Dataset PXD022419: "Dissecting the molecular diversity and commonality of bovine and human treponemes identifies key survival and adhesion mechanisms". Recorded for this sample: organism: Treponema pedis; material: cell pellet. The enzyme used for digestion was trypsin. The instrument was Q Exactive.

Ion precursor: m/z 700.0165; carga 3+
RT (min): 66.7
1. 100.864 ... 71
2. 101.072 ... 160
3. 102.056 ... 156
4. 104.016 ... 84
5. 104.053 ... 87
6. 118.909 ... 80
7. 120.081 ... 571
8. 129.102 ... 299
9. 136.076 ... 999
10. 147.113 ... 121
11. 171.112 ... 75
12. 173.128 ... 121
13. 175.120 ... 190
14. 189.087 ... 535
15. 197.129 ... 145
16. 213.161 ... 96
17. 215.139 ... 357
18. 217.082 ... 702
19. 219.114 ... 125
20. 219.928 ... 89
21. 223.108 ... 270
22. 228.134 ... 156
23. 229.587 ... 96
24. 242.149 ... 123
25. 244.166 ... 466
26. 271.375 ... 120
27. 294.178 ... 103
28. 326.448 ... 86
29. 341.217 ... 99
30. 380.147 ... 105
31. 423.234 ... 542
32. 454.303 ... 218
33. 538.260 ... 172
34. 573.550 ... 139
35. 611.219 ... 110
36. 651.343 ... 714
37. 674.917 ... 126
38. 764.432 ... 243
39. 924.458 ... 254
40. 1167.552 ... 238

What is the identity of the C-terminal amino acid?
Residue: arginine (R).

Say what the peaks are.
175.120: y1, 423.234: y3, 538.260: y4, 651.343: y5, 764.432: y6, 924.458: y7, 217.082: b2, 380.147: b3, 189.087: a2, 197.129: int(TL-H2O), 215.139: int(TL), 228.134: int(LN), 242.149: int(LQ), 101.072: Imm-Q, 102.056: Imm-E, 120.081: Imm-F, 136.076: Imm-Y

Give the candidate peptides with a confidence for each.
SEYPTLQLNQC[Carbamidomethyl]ILDFTR 99%

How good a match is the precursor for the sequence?
Calculated m/z 700.0140 implies an error of +3.6 ppm.

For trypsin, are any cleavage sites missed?
None were missed.

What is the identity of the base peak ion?
m/z 136.076 represents Imm-Y, namely the immonium ion of tyrosine.